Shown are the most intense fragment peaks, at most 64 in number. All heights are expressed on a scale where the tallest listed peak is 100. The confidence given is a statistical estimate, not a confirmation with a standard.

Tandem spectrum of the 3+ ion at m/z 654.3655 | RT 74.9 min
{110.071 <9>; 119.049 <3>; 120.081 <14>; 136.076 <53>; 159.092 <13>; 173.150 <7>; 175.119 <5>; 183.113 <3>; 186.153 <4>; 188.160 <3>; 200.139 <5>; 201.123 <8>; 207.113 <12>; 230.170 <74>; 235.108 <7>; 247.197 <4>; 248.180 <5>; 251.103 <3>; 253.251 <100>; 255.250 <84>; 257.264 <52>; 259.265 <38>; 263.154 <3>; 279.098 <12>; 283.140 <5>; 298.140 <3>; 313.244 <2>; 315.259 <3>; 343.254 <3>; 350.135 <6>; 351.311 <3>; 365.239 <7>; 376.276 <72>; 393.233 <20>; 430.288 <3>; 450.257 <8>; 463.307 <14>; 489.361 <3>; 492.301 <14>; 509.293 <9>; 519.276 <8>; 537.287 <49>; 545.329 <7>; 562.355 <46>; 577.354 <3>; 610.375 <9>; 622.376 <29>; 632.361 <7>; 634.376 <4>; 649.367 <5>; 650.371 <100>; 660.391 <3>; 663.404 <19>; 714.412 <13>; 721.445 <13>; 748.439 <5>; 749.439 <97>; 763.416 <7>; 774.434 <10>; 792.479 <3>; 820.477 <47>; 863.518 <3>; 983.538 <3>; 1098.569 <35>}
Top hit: [TMT6plex]-YGSLVAYDLSTWK[TMT6plex]
Certainty: 99%
Molecular formula: C87[13C]8H143N17[15N]2O25
Mass error: +1.8 ppm
Bonds covered: 11 of 12
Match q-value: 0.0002
Protein: Calcium-dependent phosphotriesterase superfamily protein (KIW84_064410, A0A9D4WA56)
Species: Pisum sativum
Order taken from the database: L9-S10
Peak labels: 650.37 (b4), 749.44 (b5), 230.17 (tag ion), 376.28 (y1), 136.08 (Imm-Y), 537.29 (b3), 820.48 (b6), 562.36 (y2), 1098.57 (b8), 622.38 (a4), 393.23 (b1), 663.40 (y3), 721.45 (a5), 159.09 (Imm-W), 279.10 (int. YD), 207.11 (int. AY-CO), 509.29 (a3), 201.12 (int. SL), 519.28 (b3-H2O), 450.26 (b2), 365.24 (a1), 235.11 (int. AY), 632.36 (b4-H2O), 545.33 (y2-NH3), 350.14 (int. AYD), 983.54 (b7), 792.48 (a6), 863.52 (y5), 183.11 (int. SL-H2O), 251.10 (int. YD-CO)

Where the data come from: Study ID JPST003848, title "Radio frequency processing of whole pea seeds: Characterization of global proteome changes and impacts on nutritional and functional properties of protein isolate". The sample is from Lathyrus oleraceus subsp. oleraceus. Sample conditions: material: seed protein isolate. The proteins had been digested by trypsin. Instrument: Q Exactive.